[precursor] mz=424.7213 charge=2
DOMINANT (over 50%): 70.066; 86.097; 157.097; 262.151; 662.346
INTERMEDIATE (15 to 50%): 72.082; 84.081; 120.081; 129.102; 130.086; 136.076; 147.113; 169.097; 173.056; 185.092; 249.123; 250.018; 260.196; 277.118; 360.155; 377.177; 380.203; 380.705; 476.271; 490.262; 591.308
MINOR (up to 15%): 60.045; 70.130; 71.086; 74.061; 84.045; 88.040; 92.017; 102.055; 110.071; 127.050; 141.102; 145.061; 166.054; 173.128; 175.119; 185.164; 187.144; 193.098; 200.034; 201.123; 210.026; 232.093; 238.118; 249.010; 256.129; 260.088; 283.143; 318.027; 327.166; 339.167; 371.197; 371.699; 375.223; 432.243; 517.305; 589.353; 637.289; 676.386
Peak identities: [(86.097, "immonium L/I"), (260.196, "y2"), (147.113, "y1"), (129.102, "y1-18"), (84.081, "immonium K-17"), (476.271, "y4"), (173.056, "b2"), (130.086, "y1-17"), (60.045, "immonium S"), (589.353, "y5"), (88.040, "a1"), (145.061, "a2"), (260.088, "b3"), (74.061, "immonium T"), (676.386, "y6"), (232.093, "a3"), (375.223, "y3")]
Best hit: DGSLTDIK 0.95
Mods: none; Molecular formula: C35H61N9O15; Backbone bonds with an ion: 6 of 7; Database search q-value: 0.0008; Neutral mass: 847.428 Da; Order not shown by the fragments: D1-G2

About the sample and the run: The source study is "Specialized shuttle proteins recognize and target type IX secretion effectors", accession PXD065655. Species: Flavobacterium johnsoniae. The digest was prepared with trypsin. Acquisition instrument: Q Exactive Plus. The peak lists were processed by MaxQuant, which moves fragments of known charge to their 1+ m/z.